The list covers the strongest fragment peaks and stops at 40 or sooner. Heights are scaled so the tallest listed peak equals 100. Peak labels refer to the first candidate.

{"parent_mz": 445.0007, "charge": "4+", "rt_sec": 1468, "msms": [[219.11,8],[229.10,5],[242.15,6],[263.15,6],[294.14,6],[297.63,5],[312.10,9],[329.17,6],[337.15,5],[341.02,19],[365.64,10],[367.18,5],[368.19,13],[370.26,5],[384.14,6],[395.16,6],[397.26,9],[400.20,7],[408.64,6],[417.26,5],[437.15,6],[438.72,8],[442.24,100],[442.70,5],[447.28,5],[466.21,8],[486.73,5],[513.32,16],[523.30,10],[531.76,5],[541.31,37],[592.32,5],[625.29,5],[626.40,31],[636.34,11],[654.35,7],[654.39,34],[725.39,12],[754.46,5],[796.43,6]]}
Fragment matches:
| m/z | ion |
|---|---|
| 397.26 | y3 +HLK |
| 654.35 | y5 +EQ |
| 725.39 | y6 +A |
| 796.43 | y7 +A |
| 442.24 | b4 |
| 541.31 | b5 +V |
| 654.39 | b6 +L |
| 636.34 | y5-H2O |
| 523.30 | b5-H2O |
| 513.32 | a5 |
| 626.40 | a6 |
| 395.16 | int(EQH) |
ID: GRIDVLVNNAAEQHLK - 90%
Modifications: none | Intensity explained: 59% | Cleavages seen: 7 of 15 | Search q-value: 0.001 | Source protein: NADPH-dependent aldehyde reductase 1, chloroplastic-like (LOC101505375, A0A1S2YP40) | Protein positions: 125-140 | Neutral mass: 1775.974 Da | Termini: one end was not made by the enzyme | Stretches of unproven order: G1-D4, V7-N9, E12-Q13, H14-K16

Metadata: Spectrometer: timsTOF Pro.